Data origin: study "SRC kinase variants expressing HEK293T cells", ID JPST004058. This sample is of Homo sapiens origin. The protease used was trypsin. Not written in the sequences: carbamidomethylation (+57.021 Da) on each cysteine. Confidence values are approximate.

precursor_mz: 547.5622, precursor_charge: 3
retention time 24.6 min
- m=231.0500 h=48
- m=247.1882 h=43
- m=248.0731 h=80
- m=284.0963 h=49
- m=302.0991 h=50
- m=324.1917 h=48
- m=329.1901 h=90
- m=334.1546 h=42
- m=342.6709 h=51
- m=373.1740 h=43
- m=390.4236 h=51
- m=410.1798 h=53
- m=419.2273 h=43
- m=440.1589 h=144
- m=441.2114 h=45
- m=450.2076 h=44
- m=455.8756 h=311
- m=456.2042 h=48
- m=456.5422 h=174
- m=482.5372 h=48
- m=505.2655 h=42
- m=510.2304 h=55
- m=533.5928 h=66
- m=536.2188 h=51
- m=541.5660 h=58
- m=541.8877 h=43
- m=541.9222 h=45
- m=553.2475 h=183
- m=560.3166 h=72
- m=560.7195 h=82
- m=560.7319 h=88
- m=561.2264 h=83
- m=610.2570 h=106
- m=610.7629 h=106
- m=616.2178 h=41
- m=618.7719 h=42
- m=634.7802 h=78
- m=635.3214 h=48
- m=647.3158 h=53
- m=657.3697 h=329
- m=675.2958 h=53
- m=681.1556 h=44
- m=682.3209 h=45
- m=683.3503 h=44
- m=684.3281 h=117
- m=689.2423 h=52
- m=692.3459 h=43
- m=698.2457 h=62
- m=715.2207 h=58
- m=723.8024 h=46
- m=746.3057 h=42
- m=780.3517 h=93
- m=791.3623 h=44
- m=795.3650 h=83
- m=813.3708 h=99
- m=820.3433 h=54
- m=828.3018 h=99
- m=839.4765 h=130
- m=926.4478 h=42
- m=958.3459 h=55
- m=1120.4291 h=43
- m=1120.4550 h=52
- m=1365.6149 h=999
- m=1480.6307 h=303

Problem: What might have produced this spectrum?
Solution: CDPY[Phospho]VLEHGDEVK, 0.99

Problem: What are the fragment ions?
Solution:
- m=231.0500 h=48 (?)
- m=247.1882 h=43 (?)
- m=248.0731 h=80 (a2)
- m=284.0963 h=49 (?)
- m=302.0991 h=50 (internal GDE)
- m=324.1917 h=48 (?)
- m=329.1901 h=90 (?)
- m=334.1546 h=42 (y6-17^2)
- m=342.6709 h=51 (y6^2)
- m=373.1740 h=43 (?)
- m=390.4236 h=51 (?)
- m=410.1798 h=53 (?)
- m=419.2273 h=43 (?)
- m=440.1589 h=144 (internal PY[Phospho]V)
- m=441.2114 h=45 (?)
- m=450.2076 h=44 (?)
- m=455.8756 h=311 (y11^3)
- m=456.2042 h=48 (?)
- m=456.5422 h=174 (?)
- m=482.5372 h=48 (?)
- m=505.2655 h=42 (?)
- m=510.2304 h=55 (?)
- m=533.5928 h=66 (?)
- m=536.2188 h=51 (?)
- m=541.5660 h=58 (p-18^3)
- m=541.8877 h=43 (p-17^3)
- m=541.9222 h=45 (?)
- m=553.2475 h=183 (?)
- m=560.3166 h=72 (?)
- m=560.7195 h=82 (?)
- m=560.7319 h=88 (?)
- m=561.2264 h=83 (?)
- m=610.2570 h=106 (?)
- m=610.7629 h=106 (?)
- m=616.2178 h=41 (?)
- m=618.7719 h=42 (?)
- m=634.7802 h=78 (y10^2)
- m=635.3214 h=48 (?)
- m=647.3158 h=53 (?)
- m=657.3697 h=329 (?)
- m=675.2958 h=53 (?)
- m=681.1556 h=44 (?)
- m=682.3209 h=45 (?)
- m=683.3503 h=44 (?)
- m=684.3281 h=117 (y6)
- m=689.2423 h=52 (b11-18^2)
- m=692.3459 h=43 (?)
- m=698.2457 h=62 (b11^2)
- m=715.2207 h=58 (b5)
- m=723.8024 h=46 (?)
- m=746.3057 h=42 (?)
- m=780.3517 h=93 (?)
- m=791.3623 h=44 (?)
- m=795.3650 h=83 (y7-18)
- m=813.3708 h=99 (y7)
- m=820.3433 h=54 (?)
- m=828.3018 h=99 (b6)
- m=839.4765 h=130 (?)
- m=926.4478 h=42 (y8)
- m=958.3459 h=55 (?)
- m=1120.4291 h=43 (?)
- m=1120.4550 h=52 (?)
- m=1365.6149 h=999 (y11)
- m=1480.6307 h=303 (y12)